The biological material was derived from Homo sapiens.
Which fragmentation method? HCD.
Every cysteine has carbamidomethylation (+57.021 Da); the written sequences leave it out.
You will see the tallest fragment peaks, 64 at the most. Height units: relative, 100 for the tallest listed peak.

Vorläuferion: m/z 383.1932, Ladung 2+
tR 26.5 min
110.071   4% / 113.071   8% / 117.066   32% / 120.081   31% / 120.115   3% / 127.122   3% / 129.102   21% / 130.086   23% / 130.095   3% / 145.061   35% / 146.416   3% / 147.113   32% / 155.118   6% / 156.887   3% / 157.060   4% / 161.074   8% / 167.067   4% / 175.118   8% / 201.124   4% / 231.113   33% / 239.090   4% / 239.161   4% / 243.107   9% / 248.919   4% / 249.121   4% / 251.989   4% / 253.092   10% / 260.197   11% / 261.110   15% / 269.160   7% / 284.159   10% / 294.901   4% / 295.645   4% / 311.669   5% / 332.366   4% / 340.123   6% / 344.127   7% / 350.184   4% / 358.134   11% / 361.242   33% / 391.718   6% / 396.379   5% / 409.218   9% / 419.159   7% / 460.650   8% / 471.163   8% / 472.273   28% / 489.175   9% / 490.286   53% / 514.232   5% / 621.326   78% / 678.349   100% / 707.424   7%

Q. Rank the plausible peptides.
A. SGMETLK
Confidence in the match: 99%
Alternatives: none

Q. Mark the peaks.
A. 678.349: y6 | 621.326: y5 | 490.286: y4 | 145.061: b2 | 361.242: y3 | 117.066: a2 | 147.113: y1 | 472.273: y4-H2O | 130.086: y1-NH3 | 129.102: y1-H2O | 260.197: y2 | 419.159: int GMET

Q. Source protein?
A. Sulfotransferase 1A1 (SULT1A1, P50225), residues 91 to 97; it is shared, with other genes numbering 1.

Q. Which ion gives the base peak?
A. The peak at m/z 678.349 is assigned to y6, which represents the last 6 residues (GMETLK), charge 1+.

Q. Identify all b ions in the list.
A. b2.